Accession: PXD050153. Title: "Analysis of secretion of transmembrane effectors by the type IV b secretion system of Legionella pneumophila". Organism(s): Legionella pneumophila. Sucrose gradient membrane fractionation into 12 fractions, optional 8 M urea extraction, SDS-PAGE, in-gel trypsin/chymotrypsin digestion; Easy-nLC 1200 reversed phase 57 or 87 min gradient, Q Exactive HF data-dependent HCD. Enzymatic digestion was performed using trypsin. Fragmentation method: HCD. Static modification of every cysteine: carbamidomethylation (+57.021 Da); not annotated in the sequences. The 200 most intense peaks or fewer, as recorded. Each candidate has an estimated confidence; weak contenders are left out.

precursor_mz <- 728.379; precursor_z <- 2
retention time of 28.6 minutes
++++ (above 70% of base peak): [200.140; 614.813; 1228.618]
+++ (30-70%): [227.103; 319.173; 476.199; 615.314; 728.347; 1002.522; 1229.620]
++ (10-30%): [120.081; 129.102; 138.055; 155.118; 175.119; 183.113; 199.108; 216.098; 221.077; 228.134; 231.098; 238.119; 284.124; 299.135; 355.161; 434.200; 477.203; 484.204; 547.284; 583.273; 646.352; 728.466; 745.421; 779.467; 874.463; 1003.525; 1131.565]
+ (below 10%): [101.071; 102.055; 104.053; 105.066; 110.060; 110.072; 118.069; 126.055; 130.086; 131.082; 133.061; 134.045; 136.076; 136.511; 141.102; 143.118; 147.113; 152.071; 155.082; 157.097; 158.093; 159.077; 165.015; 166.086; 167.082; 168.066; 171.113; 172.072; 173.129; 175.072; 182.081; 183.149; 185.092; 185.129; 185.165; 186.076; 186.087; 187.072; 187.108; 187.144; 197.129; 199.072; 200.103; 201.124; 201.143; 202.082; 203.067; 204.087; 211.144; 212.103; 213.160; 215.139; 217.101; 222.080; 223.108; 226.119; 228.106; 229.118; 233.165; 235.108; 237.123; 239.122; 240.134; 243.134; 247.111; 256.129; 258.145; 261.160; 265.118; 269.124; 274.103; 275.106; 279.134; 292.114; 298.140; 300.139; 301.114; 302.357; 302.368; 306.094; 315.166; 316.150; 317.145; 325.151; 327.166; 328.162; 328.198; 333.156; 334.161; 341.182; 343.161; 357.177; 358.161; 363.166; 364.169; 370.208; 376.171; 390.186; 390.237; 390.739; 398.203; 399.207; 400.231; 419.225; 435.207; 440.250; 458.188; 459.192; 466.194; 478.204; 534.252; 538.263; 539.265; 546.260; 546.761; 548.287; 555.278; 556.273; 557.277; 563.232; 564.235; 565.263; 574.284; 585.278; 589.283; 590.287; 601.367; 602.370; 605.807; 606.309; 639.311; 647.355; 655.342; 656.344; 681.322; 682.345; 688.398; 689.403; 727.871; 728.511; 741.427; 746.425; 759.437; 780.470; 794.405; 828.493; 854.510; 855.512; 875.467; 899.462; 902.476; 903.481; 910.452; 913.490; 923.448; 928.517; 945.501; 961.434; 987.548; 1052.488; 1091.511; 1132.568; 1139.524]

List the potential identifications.
NIPEGAEVVIDGSR (prob. 99%)

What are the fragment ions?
{"175.119": "y1+", "319.173": "y3+", "434.200": "y4+", "547.284": "y5+", "646.352": "y6+", "745.421": "y7+", "874.463": "y8+", "945.501": "y9+", "1002.522": "y10+", "1131.565": "y11+", "1228.618": "y12+", "614.813": "y12++", "228.134": "b2+", "158.093": "y1-NH3+", "605.807": "y12-H2O++", "565.263": "b6-NH3+", "200.140": "a2+", "159.077": "internal-EG-CO", "183.149": "internal-IP-CO", "185.165": "internal-VI-CO", "187.072": "internal-EG", "199.108": "internal-PE-CO", "201.124": "internal-EV-CO", "211.144": "internal-IP", "213.160": "internal-VI", "227.103": "internal-PE", "229.118": "internal-EV", "284.124": "internal-PEG", "355.161": "internal-PEGA", "357.177": "internal-GAEV", "484.204": "internal-PEGAE", "583.273": "internal-PEGAEV", "102.055": "imm. E", "201.143": "a2+ 13C", "228.106": "internal-PE 13C", "435.207": "y4+ 13C", "548.287": "y5+ 13C", "606.309": "y12-H2O++ 13C", "615.314": "y12++ 13C", "647.355": "y6+ 13C", "746.425": "y7+ 13C", "875.467": "y8+ 13C", "1003.525": "y10+ 13C", "1132.568": "y11+ 13C", "1229.620": "y12+ 13C"}

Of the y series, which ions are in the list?
y1, y3, y4, y5, y6, y7, y8, y9, y10, y11 and y12.